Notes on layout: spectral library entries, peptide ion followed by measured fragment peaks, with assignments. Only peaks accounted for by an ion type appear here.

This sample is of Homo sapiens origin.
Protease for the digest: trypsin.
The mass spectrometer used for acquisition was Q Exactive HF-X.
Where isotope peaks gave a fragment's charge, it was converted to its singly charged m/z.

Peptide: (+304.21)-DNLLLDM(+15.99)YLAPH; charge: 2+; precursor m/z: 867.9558
110.072 = 0.43 imm H | 136.076 = 0.27 imm Y | 138.066 = 0.03 y(1)-H2O | 141.102 = 0.04 int. AP-CO
156.077 = 1.00 y(1) | 169.097 = 0.04 int. AP | 229.118 = 0.03 int. LD | 235.119 = 0.86 y(2)-H2O
253.130 = 1.00 y(2) | 263.070 = 0.08 int. DM(+15.99) | 305.214 = 0.19 cleaved tag | 324.167 = 0.09 y(3)
342.202 = 0.05 int. LLD | 376.154 = 0.06 int. LDM(+15.99) | 392.248 = 0.03 a(1) | 420.241 = 0.16 b(1)
534.285 = 0.14 b(2) | 619.374 = 0.10 a(3) | 647.369 = 0.46 b(3) | 732.458 = 0.06 a(4)
760.453 = 0.73 b(4) | 873.537 = 0.24 b(5) | 971.539 = 0.03 b(6)-NH3 | 988.564 = 0.43 b(6)
1071.602 = 0.22 b(7)-CH4SO | 1135.600 = 0.13 b(7) | 1234.669 = 0.08 b(8)-CH4SO | 1270.667 = 0.03 a(8)
1298.662 = 0.06 b(8) | 1347.748 = 0.07 b(9)-CH4SO | 1418.780 = 0.03 b(10)-CH4SO
Conf.: 99%